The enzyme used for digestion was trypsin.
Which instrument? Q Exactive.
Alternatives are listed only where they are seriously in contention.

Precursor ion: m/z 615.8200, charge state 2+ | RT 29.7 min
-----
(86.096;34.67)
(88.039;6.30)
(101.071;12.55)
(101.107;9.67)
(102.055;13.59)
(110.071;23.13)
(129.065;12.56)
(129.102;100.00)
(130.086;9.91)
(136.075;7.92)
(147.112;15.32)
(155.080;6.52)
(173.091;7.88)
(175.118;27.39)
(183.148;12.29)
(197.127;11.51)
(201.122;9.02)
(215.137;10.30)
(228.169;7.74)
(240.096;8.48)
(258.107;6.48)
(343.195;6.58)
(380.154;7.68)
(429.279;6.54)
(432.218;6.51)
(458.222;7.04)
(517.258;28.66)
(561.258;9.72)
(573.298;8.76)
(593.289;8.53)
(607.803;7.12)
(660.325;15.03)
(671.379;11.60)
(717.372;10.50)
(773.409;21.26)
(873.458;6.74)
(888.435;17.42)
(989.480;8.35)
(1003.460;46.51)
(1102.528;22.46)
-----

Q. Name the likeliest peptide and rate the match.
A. KVDDIVEQER [0.99]

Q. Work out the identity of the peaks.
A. Imm-L/I 86.096; Imm-D 88.039; Imm-Q 101.071; a1 101.107; Imm-E 102.055; y1 175.118; b2 228.169; b3 343.195; y3 432.218; b4 458.222; y4 561.258; y5 660.325; y6 773.409; y7 888.435; y8 1003.460; y9 1102.528

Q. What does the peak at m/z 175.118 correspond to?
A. The peak at m/z 175.118 belongs to y1, i.e. the last residue (R), charge 1+.

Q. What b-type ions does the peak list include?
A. b2, b3 and b4.

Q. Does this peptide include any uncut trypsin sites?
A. 1, namely after K1.

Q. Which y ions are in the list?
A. y1, y3, y4, y5, y6, y7, y8 and y9.